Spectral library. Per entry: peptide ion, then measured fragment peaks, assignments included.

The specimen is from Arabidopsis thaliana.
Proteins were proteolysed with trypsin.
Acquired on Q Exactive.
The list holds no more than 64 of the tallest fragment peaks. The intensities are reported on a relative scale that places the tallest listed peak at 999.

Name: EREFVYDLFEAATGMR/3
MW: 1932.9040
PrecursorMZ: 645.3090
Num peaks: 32
134.993 40
136.076 253 Y immonium
175.119 89 y(1)
178.053 90
187.107 26
195.087 32
201.124 38 internal DL-CO
210.025 283
229.117 22 internal DL
249.123 50 internal EF-CO
261.159 29 internal LF
277.117 174 internal EF
279.097 172 internal YD
363.180 192 y(3)
464.228 302 y(4)
535.266 472 y(5)
562.265 44 b(4)
588.295 29 y(6)-H2O
606.302 671 y(6)
643.318 36 b(5)-H2O
661.329 304 b(5)
717.337 90 y(7)-H2O
735.345 645 y(7)
796.400 27 a(6)
824.391 45 b(6)
882.414 373 y(8)
884.396 30
921.409 27 b(7)-H2O
939.419 999 b(7)
1052.503 546 b(8)
1172.584 28
1199.571 99 b(9)
Probability correct: 99%

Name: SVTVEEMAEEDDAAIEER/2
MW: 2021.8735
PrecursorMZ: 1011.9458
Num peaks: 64
159.091 106
159.113 203 a(2)
173.128 145 internal VT-CO
175.119 122 y(1)
178.053 102
187.107 188 b(2)
201.123 105 internal VT
210.025 375
212.022 32
229.118 91 internal VE
259.092 147 internal EE
270.144 412 b(3)-H2O
272.171 260
288.155 296 b(3)
304.161 222 y(2)
321.928 36
330.165 83 internal TVE
341.219 43
358.160 91 internal VEE
369.213 299 b(4)-H2O
387.224 94 b(4)
390.132 36 internal EEM
399.184 30
412.939 37
432.143 90
433.204 387 y(3)
441.199 32
459.209 110 internal TVEE
461.169 42 internal EEMA
480.246 36
498.257 156 b(5)-H2O
516.267 82 b(5)
545.221 28
546.290 239 y(4)
609.287 48
617.324 219 y(5)
627.297 174 b(6)-H2O
643.274 28
645.304 52 b(6)
688.362 362 y(6)
741.424 38
758.341 81 b(7)-H2O
803.384 241 y(7)
829.382 82 b(8)-H2O
879.507 36
918.418 338 y(8)
1029.450 38 y(9)-H2O
1047.459 611 y(9)
1125.033 103
1158.484 84 y(10)-H2O
1174.695 30
1176.498 791 y(10)
1229.525 36 y(11)-H2O
1247.537 999 y(11)
1378.577 672 y(12)
1382.708 31
1489.631 152
1507.617 590 y(13)
1618.652 116 y(14)-H2O
1619.636 71 y(14)-NH3
1636.666 596 y(14)
1735.749 95 y(15)
1750.852 73
1836.788 49 y(16)
Probability correct: 99%

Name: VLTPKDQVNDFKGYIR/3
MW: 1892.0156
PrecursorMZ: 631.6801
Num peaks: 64
130.086 30
136.076 114 Y immonium
159.113 28
175.071 29
175.119 92 y(1)
178.053 248
185.165 389 a(2)
187.108 26
204.134 26
210.025 999
213.160 366 b(2)
215.139 52 internal LT
226.155 90 internal PK
226.987 92
244.092 30 internal DQ
252.035 52
314.207 75 b(3)
318.695 76 y(5)++
327.129 30
341.181 30 internal PKD
345.143 92
386.022 70
392.228 148 y(6)++
404.030 51
455.152 25
484.289 229
508.287 349 y(4)
527.281 210 y(13)+++
546.287 72
554.223 98
554.952 40
560.961 149 y(14)+++
603.363 271
611.815 25 y(10)-NH3++
620.331 26 y(10)++
625.676 83 precursor-H2O+++
636.393 128
665.362 27
670.380 29
677.841 147 y(11)++
733.378 26 y(12)-NH3++
736.402 93
741.891 159 y(12)++
781.408 26 y(13)-H2O++
781.904 72 y(13)-NH3++
783.452 154 y(6)
790.415 530 y(13)++
797.381 93
799.383 165
800.380 242
832.427 27 y(14)-NH3++
840.937 253 y(14)++
883.348 109
897.474 28 y(15)++
898.467 143 y(7)
899.458 292
995.494 26 y(8)-NH3
1000.502 29
1012.524 200 y(8)
1087.542 47
1111.590 102 y(9)
1239.645 67 y(10)
1354.694 111
1355.673 48
Probability correct: 99%